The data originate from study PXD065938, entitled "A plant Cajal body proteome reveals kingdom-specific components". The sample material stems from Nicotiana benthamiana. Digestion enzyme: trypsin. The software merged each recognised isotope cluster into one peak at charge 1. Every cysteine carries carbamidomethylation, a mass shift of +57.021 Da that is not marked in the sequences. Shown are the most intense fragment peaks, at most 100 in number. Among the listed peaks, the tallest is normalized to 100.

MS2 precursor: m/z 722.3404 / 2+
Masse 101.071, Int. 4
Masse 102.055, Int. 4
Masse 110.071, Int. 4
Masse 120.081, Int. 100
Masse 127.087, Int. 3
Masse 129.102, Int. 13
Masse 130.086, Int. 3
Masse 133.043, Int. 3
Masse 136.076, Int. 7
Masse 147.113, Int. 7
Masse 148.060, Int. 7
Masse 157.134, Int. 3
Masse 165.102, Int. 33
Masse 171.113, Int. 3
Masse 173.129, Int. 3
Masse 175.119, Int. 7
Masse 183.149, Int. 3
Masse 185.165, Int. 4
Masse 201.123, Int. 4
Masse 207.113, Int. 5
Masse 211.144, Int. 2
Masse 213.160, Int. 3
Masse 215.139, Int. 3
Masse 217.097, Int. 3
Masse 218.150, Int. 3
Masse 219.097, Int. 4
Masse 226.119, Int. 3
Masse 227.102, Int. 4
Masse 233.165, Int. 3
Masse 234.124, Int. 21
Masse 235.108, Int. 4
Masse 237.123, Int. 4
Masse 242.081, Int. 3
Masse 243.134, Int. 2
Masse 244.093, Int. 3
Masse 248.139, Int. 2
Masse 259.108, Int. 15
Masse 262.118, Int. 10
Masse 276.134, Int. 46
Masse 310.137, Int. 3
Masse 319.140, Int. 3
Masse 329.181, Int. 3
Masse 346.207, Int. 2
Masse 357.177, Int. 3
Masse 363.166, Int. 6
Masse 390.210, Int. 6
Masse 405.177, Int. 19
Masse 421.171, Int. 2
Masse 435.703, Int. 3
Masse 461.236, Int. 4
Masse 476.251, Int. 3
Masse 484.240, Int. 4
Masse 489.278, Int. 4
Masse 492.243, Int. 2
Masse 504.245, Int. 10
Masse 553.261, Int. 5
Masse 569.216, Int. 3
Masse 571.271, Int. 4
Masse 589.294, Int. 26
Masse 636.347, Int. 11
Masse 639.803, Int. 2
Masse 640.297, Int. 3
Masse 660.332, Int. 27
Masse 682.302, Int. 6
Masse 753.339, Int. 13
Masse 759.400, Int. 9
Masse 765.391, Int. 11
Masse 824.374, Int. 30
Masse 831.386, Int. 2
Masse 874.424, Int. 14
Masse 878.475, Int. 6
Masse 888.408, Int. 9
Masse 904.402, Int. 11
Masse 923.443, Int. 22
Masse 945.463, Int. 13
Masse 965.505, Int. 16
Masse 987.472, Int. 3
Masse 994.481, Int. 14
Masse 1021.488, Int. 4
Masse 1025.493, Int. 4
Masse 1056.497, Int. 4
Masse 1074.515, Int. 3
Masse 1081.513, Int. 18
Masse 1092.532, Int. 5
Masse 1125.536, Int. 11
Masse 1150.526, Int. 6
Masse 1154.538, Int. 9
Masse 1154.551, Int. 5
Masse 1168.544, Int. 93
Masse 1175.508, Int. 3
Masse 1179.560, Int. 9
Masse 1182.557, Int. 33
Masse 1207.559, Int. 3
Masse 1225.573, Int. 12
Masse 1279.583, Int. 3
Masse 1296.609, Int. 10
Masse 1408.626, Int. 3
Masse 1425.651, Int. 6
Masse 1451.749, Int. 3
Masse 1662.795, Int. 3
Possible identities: {"NFGCSLEFVTNR": "almost certain"}
PTMs: only the fixed ones | Theoretical neutral mass: 1442.6612 Da | Precursor mass error: +3.5 ppm | Share of listed intensity explained: 26% | Measured neutral mass: 1442.666 Da | Order taken from the database: N1-F2, T10-N11
Assigned peaks: 102.055 is imm(E); 120.081 is imm(F); 133.043 is imm(C(cam)); 175.119 is y1; 234.124 is a2; 262.118 is b2; 319.140 is b3; 390.210 is y3; 489.278 is y4; 636.347 is y5; 765.391 is y6; 878.475 is y7; 965.505 is y8; 1125.536 is y9; 1182.557 is y10